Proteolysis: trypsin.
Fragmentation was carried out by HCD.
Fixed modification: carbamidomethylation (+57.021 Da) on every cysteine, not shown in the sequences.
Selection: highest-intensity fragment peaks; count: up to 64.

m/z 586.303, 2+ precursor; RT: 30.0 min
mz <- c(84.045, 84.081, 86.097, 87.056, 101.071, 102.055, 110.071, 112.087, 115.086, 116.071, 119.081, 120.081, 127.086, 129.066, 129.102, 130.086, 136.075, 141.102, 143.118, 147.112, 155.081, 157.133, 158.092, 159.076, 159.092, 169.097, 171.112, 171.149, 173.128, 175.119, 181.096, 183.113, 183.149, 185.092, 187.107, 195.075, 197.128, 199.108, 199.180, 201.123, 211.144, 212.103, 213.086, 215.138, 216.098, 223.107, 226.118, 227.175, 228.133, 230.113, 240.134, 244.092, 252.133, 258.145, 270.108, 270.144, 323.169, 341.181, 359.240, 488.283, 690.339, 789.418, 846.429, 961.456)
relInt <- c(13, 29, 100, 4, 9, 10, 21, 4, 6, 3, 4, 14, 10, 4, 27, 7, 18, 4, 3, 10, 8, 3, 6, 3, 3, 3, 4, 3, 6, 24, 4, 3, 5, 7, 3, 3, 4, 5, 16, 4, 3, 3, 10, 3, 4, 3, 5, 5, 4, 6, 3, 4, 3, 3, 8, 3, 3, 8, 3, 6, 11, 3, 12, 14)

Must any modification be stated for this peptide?
No, nothing to report.

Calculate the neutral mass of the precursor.
Using (m/z − 1.00728) × 2, the mass is 1170.591 Da.

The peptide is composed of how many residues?
11 residues in total.

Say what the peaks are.
mz,ion
84.045,imm(E-H2O)
86.097,imm(L/I)
102.055,imm(E)
112.087,imm(R-NH3)
158.092,y1-NH3
175.119,y1
183.149,a2
211.144,b2
270.108,PDG internal
359.240,y3
488.283,y4
690.339,y6
846.429,y8
961.456,y9

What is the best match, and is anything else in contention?
LPDGVSDEALR - 0.99